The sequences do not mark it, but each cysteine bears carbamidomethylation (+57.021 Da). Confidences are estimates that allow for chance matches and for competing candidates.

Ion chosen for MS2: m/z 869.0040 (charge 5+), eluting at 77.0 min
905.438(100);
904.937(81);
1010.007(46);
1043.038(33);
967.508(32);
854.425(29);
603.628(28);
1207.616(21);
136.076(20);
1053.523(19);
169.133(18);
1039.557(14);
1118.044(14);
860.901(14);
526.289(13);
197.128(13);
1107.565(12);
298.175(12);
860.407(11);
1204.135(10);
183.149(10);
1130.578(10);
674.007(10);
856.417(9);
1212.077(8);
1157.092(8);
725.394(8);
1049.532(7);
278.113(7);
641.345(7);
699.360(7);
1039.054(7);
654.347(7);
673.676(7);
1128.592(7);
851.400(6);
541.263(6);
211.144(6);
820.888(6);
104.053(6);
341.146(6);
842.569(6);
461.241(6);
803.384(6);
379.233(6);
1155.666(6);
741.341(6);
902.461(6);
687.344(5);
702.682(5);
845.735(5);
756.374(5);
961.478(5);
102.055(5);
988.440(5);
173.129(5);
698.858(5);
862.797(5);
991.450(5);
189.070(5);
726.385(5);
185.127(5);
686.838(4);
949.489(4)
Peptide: IPQDSIAEIYNQCEEQGMESPLPAEDDNAIREHLCIR
Posterior probability: 98%
Modifications: only the fixed ones
Elemental formula: C181H286N52O66S3
Monoisotopic mass: 4339.9784 Da
Mass error: +1.2 ppm
Intensity explained: 66%
Source protein: Nuclear pore complex protein Nup107 (NUP107, P57740)
Measured neutral mass: 4339.984 Da
Residues the ladder does not order: I1-P2, Q3-S5, A7-E8, N11-Q16, G17-M18, N28-R37
Explained peaks: 641.345 is y_10 2+ | 698.858 is y_11 2+ | 756.374 is y_12 2+ | 820.888 is y_13 2+ | 856.417 is y_14 2+ | 904.937 is y_15 2+ | 603.628 is y_15 3+ | 961.478 is y_16 2+ | 1010.007 is y_17 2+ | 673.676 is y_17 3+ | 1053.523 is y_18 2+ | 702.682 is y_18 3+ | 1118.044 is y_19 2+ | 1212.077 is y_21 2+ | 211.144 is b_2 | 541.263 is b_5 | 654.347 is b_6 | 854.425 is b_8 | 967.508 is b_9 | 1130.578 is b_10 | 949.489 is b_9-H2O | 183.149 is a_2 | 185.127 is int(IA) | 189.070 is int(GM) | 278.113 is int(YN) | 298.175 is int(SPL) | 341.146 is int(PQD) | 379.233 is int(PLPA) | 102.055 is immonium E | 104.053 is immonium M | 136.076 is immonium Y | 674.007 is y_17 3+ isotope | 699.360 is y_11 2+ isotope | 905.438 is y_15 2+ isotope

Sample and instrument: The sample material stems from Homo sapiens. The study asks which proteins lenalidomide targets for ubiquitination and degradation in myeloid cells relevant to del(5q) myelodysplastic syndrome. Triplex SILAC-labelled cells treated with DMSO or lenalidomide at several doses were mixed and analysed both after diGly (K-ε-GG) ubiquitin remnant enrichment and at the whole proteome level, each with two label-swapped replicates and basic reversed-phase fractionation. Conditions of this sample: extract: whole proteome; method: triplex SILAC (light/medium/heavy), basic reversed-phase fractionation, Q Exactive; silac mix: light DMSO, medium lenalidomide 1 uM, heavy lenalidomide 10 uM; fraction: 01. Peptides were produced with trypsin as the protease. The spectra were recorded with HCD fragmentation.